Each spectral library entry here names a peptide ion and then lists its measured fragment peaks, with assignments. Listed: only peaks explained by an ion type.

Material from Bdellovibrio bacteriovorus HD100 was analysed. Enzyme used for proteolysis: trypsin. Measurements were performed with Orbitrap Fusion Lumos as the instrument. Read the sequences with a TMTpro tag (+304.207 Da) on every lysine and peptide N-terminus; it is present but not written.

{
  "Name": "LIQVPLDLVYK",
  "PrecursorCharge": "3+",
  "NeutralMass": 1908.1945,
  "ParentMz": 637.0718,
  "x": [1083.673, 758.507, 713.451, 659.439, 614.380, 531.381, 451.318, 418.299, 326.169, 305.213],
  "intensity": [166, 959, 141, 880, 996, 245, 651, 207, 999, 174],
  "assignment": ["b7", "b4", "y3", "b3", "y2", "b2", "y1", "b1", "internal PLD", "whole tag"]
}
Match confidence: 99%